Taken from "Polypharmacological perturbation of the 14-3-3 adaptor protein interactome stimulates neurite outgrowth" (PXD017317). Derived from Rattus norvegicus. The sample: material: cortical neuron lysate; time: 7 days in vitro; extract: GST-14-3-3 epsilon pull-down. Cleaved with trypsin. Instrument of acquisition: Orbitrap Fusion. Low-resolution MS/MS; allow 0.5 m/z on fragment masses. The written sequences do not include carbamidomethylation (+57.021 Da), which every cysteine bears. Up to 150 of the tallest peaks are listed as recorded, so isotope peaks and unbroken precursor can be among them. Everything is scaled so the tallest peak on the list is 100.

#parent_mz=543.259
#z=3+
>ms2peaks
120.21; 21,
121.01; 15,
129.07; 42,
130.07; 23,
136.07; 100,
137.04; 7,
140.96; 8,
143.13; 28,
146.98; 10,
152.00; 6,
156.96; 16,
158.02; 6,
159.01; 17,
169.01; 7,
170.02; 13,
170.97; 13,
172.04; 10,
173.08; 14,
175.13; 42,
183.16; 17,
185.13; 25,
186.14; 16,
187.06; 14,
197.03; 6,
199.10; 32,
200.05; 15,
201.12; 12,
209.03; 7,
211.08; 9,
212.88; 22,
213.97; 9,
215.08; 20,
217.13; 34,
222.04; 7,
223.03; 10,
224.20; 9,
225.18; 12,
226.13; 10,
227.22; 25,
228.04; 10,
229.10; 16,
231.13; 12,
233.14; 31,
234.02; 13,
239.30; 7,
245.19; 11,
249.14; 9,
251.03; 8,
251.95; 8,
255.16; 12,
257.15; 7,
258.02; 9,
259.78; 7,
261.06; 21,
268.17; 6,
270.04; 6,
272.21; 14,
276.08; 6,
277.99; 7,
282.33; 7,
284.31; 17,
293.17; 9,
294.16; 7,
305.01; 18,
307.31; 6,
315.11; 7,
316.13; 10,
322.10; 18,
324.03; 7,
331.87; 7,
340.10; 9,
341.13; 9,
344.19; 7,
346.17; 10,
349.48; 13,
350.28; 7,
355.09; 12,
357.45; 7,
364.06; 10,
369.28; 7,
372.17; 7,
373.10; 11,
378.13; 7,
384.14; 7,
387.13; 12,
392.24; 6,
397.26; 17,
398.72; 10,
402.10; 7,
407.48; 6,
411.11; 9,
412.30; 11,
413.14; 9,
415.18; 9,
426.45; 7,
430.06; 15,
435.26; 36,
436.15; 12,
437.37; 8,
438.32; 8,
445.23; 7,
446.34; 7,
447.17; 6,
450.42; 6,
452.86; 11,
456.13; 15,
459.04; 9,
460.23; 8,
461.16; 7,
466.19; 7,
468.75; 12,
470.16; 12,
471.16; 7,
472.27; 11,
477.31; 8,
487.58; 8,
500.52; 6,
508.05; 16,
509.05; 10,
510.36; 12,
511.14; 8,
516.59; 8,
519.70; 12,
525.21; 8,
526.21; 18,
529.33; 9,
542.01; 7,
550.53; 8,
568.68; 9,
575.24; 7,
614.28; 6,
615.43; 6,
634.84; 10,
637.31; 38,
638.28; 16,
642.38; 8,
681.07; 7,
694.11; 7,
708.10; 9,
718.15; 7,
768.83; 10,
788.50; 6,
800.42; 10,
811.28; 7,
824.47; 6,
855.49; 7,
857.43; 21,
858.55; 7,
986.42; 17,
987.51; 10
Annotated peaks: y1 +R 175.13; y3 +LF 435.26; y5 +SD 637.31; y6 +Y 800.42; y7 +G 857.43; y8 +E 986.42; y9(2+) +A 529.33; b7 642.38; a2 185.13; y2 or b7(2+) 322.10; Imm-F 120.21; Imm-Y 136.07; y3 13C 436.15; y5 13C 638.28; y7 13C 858.55; y8 13C 987.51
Best match: VIGEDGAEGYSDLFR (prob. 99%)
Modified residues: none | Intensity explained: 21% | Species: Rattus norvegicus | Neutral mass: 1626.755 Da | Order not fixed by the main ion series: V1-G6, S11-D12, L13-F14